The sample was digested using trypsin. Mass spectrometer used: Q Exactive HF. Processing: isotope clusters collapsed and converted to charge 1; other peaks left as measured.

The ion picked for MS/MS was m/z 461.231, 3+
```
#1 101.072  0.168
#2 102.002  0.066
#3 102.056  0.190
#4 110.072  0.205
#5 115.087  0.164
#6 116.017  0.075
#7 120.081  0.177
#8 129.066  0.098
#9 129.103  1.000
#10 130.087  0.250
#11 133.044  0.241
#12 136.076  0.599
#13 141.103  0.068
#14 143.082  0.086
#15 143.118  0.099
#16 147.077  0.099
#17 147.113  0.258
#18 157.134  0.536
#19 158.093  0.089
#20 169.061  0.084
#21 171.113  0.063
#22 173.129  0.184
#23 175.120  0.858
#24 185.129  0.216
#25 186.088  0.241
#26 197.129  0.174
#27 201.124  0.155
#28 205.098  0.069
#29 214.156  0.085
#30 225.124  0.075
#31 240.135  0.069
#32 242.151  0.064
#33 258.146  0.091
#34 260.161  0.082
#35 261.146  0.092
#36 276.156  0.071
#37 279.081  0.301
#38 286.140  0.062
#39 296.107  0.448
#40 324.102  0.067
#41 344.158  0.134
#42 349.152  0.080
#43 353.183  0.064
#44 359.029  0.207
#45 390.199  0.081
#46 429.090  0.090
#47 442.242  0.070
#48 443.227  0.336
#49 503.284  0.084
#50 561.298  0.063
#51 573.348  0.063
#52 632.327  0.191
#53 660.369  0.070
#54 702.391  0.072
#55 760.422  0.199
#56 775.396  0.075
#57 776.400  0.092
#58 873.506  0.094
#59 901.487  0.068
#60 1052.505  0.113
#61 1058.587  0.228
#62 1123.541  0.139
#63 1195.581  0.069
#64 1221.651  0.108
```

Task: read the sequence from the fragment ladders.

The precursor appears at m/z 461.231 with charge 3+; its neutral mass is 1380.671 Da.

Beginning at water plus a proton (19.018), read the y ions from the C-terminus:
y1 147.113: +128.095 = K
y2 276.156: +129.043 = E
y3 390.199: +114.043 = N
y4 503.284: +113.085 = L/I
y5 632.327: +129.043 = E
y6 760.422: +128.095 = K
y7 873.506: +113.084 = L/I
y9 1058.587: +185.081 = a gap, perhaps A + N, or G + Q
y10 1221.651: +163.064 = Y
From the last y ion to the intact peptide (MH+): 160.03 = C(+57.02)

These singly charged ions give only part of the sequence: C(+57.02)Y<gap 185.081>LKELNEK. I and L are not distinguished.

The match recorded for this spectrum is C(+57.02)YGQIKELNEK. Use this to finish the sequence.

185.081: GQ, 185.080 by calculation
The peptide's calculated mass is 1380.671 Da.

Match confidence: 99%
Peak labels: 147.11: y1 +K, 276.16: y2 +E, 390.20: y3 +N, 503.28: y4 +L, 632.33: y5 +E, 760.42: y6 +K, 873.51: y7 +I, 1058.59: y9 +GQ, 1221.65: y10 +Y, 324.10: b2 +C(+57.02)Y, 129.10: y1-H2O, 130.09: y1-NH3, 258.15: y2-H2O, 133.04: a1, 296.11: a2, 349.15: int(YGQ), 101.07: imm(Q), 102.06: imm(E), 136.08: imm(Y)